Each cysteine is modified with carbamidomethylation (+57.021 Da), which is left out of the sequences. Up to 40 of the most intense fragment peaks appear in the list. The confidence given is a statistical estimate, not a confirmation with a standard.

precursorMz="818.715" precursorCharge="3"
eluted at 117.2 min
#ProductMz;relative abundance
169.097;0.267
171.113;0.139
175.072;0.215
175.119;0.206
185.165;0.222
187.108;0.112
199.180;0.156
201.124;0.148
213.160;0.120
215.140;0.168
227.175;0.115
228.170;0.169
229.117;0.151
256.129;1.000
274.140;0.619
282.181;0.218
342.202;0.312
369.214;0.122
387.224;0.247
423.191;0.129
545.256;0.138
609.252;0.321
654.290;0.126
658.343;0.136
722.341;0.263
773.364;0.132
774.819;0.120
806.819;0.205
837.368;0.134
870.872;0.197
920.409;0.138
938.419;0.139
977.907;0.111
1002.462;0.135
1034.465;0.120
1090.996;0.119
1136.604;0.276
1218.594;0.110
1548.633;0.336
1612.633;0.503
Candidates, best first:
1) SSVILDVKPW(+31.99)DDETDLGEM(+15.99)EK, probability 0.85
Bond coverage: 12 of 20
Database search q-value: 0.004
Measured neutral mass: 2453.123 Da
Order not fixed by the main ion series: P9-E13, G17-E18, M19-K21
Interpreted peaks: 423.191 y(3); 609.252 y(5); 722.341 y(6); 837.368 y(7); 938.419 y(8); 1612.633 y(13); 806.819 y(13) 2+; 870.872 y(14) 2+; 920.409 y(15) 2+; 977.907 y(16) 2+; 1034.465 y(17) 2+; 1090.996 y(18) 2+; 175.072 b(2); 274.140 b(3); 387.224 b(4); 545.256 y(5)-CH4SO; 658.343 y(6)-CH4SO; 773.364 y(7)-CH4SO; 1548.633 y(13)-CH4SO; 774.819 y(13)-CH4SO 2+; 1002.462 y(17)-CH4SO 2+; 256.129 b(3)-H2O; 369.214 b(4)-H2O; 169.097 int SV-H2O; 171.113 int LG; 185.165 int VI-CO; 187.108 int SV; 199.180 int IL-CO; 201.124 int LD-CO; 213.160 int VI; 227.175 int IL; 228.170 int VK; 229.117 int LD; 342.202 int ILD

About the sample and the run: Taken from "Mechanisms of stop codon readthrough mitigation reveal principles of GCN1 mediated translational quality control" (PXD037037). Organisms in this study: Caenorhabditis elegans and Homo sapiens. Digestion enzyme: trypsin. MS instrument: Q Exactive HF | fragmentation: HCD.